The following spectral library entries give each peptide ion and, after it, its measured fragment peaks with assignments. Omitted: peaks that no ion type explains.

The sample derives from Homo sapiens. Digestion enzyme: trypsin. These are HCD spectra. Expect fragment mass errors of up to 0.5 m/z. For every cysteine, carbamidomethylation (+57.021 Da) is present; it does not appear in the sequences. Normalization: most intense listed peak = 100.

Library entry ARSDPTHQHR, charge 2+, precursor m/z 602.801
228.22 9 b2
295.22 24 y2-NH3
312.32 2 y2
413.13 4 b4-NH3
430.28 100 b4
431.08 18 b4 iso1
440.29 5 y3
445.94 15 y7 2+
527.34 5 b5
678.35 5 y5
748.34 4 b7-NH3
775.43 78 y6
1030.51 14 b9
Match confidence: confident, 99%

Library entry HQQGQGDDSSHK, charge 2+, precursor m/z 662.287
238.09 5 a2
248.10 21 b2-H2O
249.14 40 b2-NH3
266.16 100 b2
284.16 36 y2
353.25 8 y3-H2O
376.23 33 b3-H2O or b7 2+
394.19 21 b3
458.28 36 y4
459.24 5 y4 iso1
573.23 11 y5
579.30 5 b5
584.98 25 y11-H2O 2+
636.27 5 b6
653.28 8 precursor-H2O 2+
745.38 48 y7
751.25 9 b7
848.40 7 b8-H2O
866.33 17 b8
867.48 6 b8 iso1
873.56 6 y8
912.43 25 y9-H2O
930.46 46 y9
1022.40 27 b10-H2O
1040.47 26 b10
1041.49 74 y10-NH3
1042.54 20 y10-NH3 iso1
1058.63 19 y10
1169.54 30 y11-NH3
1186.61 5 y11
Match confidence: confident, 99%